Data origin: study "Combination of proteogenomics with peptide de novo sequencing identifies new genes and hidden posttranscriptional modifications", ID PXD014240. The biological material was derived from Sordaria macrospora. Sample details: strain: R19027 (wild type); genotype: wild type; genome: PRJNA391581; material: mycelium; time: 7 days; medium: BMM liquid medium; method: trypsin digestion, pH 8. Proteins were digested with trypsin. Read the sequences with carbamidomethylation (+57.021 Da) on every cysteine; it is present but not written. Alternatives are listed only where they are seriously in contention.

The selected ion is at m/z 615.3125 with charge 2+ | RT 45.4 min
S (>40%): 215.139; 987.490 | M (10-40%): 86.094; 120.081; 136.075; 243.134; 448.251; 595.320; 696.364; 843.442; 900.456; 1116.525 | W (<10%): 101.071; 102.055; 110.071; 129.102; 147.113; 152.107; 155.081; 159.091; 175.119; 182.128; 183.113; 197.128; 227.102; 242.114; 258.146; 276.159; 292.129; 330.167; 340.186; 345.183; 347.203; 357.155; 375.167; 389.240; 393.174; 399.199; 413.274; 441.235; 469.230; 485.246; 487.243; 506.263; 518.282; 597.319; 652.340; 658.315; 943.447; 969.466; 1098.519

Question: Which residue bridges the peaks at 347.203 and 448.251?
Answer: A gap of 101.048 fits threonine (T), residue mass 101.048.

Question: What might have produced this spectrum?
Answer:
1. LESGFTFTATR, high

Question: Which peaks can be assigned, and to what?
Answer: 175.119 y1; 347.203 y3; 448.251 y4; 595.320 y5; 696.364 y6; 843.442 y7; 900.456 y8; 987.490 y9; 1116.525 y10; 243.134 b2; 330.167 b3; 485.246 y9-18(2+); 1098.519 y10-18; 215.139 a2; 292.129 SGF internal; 393.174 SGFT internal; 102.055 immonium E; 120.081 immonium F

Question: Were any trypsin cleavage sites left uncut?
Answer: Missed cleavages: none.

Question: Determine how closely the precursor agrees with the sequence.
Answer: The deviation from the calculated m/z of 615.3117 is +1.3 ppm.

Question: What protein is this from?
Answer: BPL/LPL catalytic domain-containing protein (SMACR_00725, A0A8S9A2F1), residues 441 to 451.